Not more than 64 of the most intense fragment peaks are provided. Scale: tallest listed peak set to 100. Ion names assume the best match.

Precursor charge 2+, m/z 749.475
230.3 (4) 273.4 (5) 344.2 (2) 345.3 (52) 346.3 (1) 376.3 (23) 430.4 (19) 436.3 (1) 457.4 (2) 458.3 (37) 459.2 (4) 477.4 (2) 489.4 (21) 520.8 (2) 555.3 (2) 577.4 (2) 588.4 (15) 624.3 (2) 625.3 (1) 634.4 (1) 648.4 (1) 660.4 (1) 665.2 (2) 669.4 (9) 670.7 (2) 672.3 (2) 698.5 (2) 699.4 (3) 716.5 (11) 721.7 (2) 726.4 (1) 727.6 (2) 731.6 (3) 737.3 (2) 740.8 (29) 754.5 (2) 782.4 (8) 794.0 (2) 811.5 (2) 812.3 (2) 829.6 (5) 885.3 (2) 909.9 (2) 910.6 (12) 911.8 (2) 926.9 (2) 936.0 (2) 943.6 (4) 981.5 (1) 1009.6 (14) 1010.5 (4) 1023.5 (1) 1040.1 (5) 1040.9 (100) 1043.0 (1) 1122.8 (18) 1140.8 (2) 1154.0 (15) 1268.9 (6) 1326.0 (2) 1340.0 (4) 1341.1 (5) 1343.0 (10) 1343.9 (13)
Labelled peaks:
ion	m/z
y1 +K(tmt)	376.3
y2 +I	489.4
y3 +V	588.4
y4 +Q	716.5
y5 +L	829.6
y6 +N	943.6
y7 +P	1040.9
y7++	520.8
b1 +(tmt)-D	345.3
b2 +I	458.3
b4 +PN	669.4
b5 +L	782.4
b6 +Q	910.6
b7 +V	1009.6
b8 +I	1122.8
y4-NH3	699.4
y5-H2O	811.5
a2	430.4
a5	754.5
p-H2O++	740.8
b2 M+1	459.2
b6 M+1	911.8
b7 M+1	1010.5
Candidate: (tmt)-DIPNLQVIK(tmt)
ID confidence: 99%
Alternatives: none
Modified residues: a TMT 6/10/11-plex tag on the N-terminus and a TMT 6/10/11-plex tag on K9; Monoisotopic mass: 1496.9332 Da; Bonds covered: 8 of 8; Protein match: 40S ribosomal protein S10 (PAPYR_6032, A0ABQ8UG20); Protein's organism: Paratrimastix pyriformis; Measured neutral mass: 1496.935 Da; Residues the ladder does not order: none

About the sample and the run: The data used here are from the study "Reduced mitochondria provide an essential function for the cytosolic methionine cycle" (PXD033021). Biological source: Paratrimastix pyriformis. Digestion was done with trypsin. Note that the data were acquired on Orbitrap Fusion with CID fragmentation. Fragment m/z values are accurate only to about 0.5.